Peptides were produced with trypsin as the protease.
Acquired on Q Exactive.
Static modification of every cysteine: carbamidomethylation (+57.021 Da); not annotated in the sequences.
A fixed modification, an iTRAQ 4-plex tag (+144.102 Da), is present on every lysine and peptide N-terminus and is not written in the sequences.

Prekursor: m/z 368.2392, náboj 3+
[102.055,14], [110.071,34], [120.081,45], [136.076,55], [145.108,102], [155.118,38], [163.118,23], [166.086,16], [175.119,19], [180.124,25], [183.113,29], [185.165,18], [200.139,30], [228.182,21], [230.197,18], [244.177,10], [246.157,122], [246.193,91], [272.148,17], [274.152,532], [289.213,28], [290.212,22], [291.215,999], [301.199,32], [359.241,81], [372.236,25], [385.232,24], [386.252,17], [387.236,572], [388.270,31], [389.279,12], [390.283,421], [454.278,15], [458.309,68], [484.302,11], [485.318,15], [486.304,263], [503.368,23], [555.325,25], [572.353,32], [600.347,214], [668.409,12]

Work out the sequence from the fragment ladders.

With m/z 368.2392 and charge 3+, the precursor has a neutral mass of 1101.696 Da.

The y series goes from the C-terminus, and its starting value is water plus a proton (19.018):
y1 291.215: +272.197 = K(+144.10)
y2 390.283: +99.068 = V
y3 503.368: +113.085 = L/I
How far from the last y ion to MH+? 599.34 = a stretch that the mass alone does not identify

The b ions, taken from the N-terminus, build up from a proton (1.007):
b1 274.152: +273.145 = E with the terminal +144.10
b2 387.236: +113.084 = L/I
b3 486.304: +99.068 = V
b4 600.347: +114.043 = N
How far from the last b ion to MH+ minus water? 484.35 = a stretch that the mass alone does not identify

The assignment is EIVNIVK, and calculation gives its mass as 1101.700 Da. The ladders do not distinguish L from I.

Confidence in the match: near certain
Peaks accounted for: y1 (291.215) | y2 (390.283) | y3 (503.368) | b1 (274.152) | b2 (387.236) | b3 (486.304) | b4 (600.347) | a1 (246.157) | a2 (359.241) | a3 (458.309) | a4 (572.353) | imm. E (102.055) | intact tag (145.108)